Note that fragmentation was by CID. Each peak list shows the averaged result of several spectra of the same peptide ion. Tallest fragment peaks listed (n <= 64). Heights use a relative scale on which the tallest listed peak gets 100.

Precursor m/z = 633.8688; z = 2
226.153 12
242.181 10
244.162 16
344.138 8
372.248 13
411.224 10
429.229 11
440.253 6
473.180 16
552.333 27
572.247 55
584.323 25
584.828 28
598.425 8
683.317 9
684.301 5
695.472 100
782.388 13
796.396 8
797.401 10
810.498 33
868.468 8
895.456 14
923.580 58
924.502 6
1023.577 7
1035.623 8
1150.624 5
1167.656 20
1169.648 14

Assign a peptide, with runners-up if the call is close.
VN[+0.9840]ELDPLLKPK
Chance of being right: 0.99

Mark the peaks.
y6 = 695.472 | y8 = 923.580 | b5 = 572.247 | y7 = 810.498 | y10 2+ iso1 = 584.828 | y10 2+ = 584.323 | y10 = 1167.656 | y2 = 244.162 | int N[+0.9840]ELD = 473.180 | b8 = 895.456 | y3 = 372.248 | b7 = 782.388 | y2-H2O = 226.153 | int LK = 242.181 | b3 = 344.138 | y9-NH3 = 1035.623 | y5 = 598.425 | b9 = 1023.577 | y10-NH3 = 1150.624